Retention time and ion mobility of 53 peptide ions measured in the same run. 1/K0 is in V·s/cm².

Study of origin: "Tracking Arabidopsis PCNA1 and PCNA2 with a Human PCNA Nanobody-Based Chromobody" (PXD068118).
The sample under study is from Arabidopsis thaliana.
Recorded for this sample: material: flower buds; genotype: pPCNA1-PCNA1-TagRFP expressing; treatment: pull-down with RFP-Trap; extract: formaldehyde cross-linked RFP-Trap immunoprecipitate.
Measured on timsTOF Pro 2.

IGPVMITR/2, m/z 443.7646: 32.9 min, 1/K0 0.777
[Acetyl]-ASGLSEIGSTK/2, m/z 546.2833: 32.8 min, 1/K0 0.874
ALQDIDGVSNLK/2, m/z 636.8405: 35.5 min, 1/K0 0.921
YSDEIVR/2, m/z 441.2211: 16.8 min, 1/K0 0.779
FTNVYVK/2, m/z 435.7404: 21.7 min, 1/K0 0.774
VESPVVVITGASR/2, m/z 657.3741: 46.5 min, 1/K0 0.943
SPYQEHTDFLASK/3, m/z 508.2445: 24.7 min, 1/K0 0.776
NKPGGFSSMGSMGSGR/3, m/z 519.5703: 19.3 min, 1/K0 0.777
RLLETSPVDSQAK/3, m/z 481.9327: 19.2 min, 1/K0 0.783
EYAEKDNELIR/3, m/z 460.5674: 17.6 min, 1/K0 0.774
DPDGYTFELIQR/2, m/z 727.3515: 54.7 min, 1/K0 0.974
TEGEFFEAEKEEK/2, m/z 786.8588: 22.7 min, 1/K0 1.059
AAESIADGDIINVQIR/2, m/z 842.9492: 56.1 min, 1/K0 1.039
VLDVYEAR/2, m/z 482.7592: 25.0 min, 1/K0 0.827
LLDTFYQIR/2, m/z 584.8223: 53.9 min, 1/K0 0.888
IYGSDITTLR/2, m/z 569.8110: 33.6 min, 1/K0 0.883
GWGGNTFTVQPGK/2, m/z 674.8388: 35.9 min, 1/K0 0.906
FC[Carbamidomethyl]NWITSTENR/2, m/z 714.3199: 39.2 min, 1/K0 0.968
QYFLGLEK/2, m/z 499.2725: 44.5 min, 1/K0 0.849
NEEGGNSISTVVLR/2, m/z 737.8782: 36.5 min, 1/K0 0.966
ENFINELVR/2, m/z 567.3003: 57.6 min, 1/K0 0.877
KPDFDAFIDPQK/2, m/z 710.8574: 44.8 min, 1/K0 0.968
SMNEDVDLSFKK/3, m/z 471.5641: 30.1 min, 1/K0 0.765
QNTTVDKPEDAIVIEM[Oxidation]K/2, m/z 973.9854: 28.7 min, 1/K0 1.111
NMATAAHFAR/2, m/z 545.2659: 16.1 min, 1/K0 0.891
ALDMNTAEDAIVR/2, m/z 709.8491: 44.0 min, 1/K0 0.977
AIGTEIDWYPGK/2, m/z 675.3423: 50.5 min, 1/K0 0.949
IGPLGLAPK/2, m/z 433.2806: 39.3 min, 1/K0 0.805
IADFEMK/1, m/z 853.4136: 27.0 min, 1/K0 1.228
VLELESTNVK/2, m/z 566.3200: 28.6 min, 1/K0 0.890
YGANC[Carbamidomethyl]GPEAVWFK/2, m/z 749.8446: 49.5 min, 1/K0 0.975
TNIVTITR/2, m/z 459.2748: 25.1 min, 1/K0 0.789
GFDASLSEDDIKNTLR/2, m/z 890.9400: 46.0 min, 1/K0 1.164
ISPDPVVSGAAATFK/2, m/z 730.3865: 44.9 min, 1/K0 0.987
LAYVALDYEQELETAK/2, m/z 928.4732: 59.9 min, 1/K0 1.150
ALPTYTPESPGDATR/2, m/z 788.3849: 28.0 min, 1/K0 1.017
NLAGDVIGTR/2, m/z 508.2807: 29.5 min, 1/K0 0.821
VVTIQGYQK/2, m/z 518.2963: 19.6 min, 1/K0 0.844
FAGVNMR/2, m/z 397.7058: 22.4 min, 1/K0 0.760
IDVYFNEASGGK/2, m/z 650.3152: 34.5 min, 1/K0 0.929
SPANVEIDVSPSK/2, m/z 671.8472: 27.7 min, 1/K0 0.938
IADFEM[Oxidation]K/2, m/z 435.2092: 26.1 min, 1/K0 0.789
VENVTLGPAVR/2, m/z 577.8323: 29.3 min, 1/K0 0.877
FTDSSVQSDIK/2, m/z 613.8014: 19.5 min, 1/K0 0.903
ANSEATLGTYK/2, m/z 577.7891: 16.3 min, 1/K0 0.856
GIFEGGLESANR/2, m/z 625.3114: 35.5 min, 1/K0 0.905
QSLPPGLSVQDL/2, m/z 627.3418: 63.9 min, 1/K0 0.918
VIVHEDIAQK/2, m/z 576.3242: 15.4 min, 1/K0 0.886
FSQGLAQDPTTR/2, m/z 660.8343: 18.5 min, 1/K0 0.932
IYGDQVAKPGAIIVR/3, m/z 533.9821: 36.0 min, 1/K0 0.814
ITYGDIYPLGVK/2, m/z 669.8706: 55.3 min, 1/K0 0.947
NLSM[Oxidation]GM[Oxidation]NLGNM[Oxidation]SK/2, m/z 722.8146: 31.5 min, 1/K0 0.974
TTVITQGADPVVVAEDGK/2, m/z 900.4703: 39.9 min, 1/K0 1.083